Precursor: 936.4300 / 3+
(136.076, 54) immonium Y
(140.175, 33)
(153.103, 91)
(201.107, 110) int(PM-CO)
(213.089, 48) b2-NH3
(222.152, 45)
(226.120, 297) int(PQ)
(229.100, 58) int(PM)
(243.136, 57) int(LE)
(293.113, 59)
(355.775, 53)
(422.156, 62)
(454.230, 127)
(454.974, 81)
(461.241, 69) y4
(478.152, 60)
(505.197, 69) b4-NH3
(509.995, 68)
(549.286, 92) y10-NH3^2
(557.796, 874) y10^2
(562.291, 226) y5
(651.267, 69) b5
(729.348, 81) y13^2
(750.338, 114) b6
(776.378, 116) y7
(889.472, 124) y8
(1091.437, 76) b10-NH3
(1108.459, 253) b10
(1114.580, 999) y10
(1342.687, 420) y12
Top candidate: QTYEEVGDDALEDPMPQLDVTEANK (0.90)
Modifications: none; Formula: C118H183N29O48S; From protein: tRNA selenocysteine 1-associated protein 1 (TRNAU1AP, Q9NX07); Taxon: Homo sapiens; Measured neutral mass: 2806.268 Da; Stretches of unproven order: Q1-E5, G7-A10, L11-E12, P14-M15, P16-Q17, D19-V20, E22-K25

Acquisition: Sample organism: Homo sapiens. Peptide fragmentation: HCD.